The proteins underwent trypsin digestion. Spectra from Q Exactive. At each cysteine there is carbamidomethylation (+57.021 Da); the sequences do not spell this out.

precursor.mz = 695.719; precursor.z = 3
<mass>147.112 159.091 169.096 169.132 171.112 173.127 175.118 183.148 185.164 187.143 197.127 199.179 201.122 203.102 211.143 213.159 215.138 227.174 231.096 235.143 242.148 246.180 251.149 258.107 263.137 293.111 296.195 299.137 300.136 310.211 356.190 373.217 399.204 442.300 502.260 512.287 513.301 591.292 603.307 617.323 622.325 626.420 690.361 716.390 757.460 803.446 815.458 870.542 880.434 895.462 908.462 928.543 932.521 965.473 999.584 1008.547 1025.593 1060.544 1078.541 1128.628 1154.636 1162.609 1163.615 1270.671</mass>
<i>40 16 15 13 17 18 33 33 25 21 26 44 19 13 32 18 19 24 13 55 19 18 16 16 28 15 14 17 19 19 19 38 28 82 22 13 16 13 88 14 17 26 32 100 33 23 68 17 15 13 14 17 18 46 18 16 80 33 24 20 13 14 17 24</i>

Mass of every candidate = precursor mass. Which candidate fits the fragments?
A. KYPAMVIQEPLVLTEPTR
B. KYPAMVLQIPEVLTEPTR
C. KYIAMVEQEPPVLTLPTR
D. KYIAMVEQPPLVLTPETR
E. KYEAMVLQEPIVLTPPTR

A; KYPAMVIQEPLVLTEPTR.

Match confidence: 99%
Assigned peaks:
y1 +R	175.118
y3 +PT	373.217
y4 +E	502.260
y5 +T	603.307
y6 +L	716.390
y7 +V	815.458
y8 +L	928.543
y9 +P	1025.593
y9^2	513.301
y10 +E	1154.636
b5	591.292
b6 +V	690.361
b7 +I	803.446
b9 +QE	1060.544
b11 +PL	1270.671
y3-NH3	356.190
PAM internal	300.136
PLV internal	310.211
PAMV internal	399.204
PAMVI internal	512.287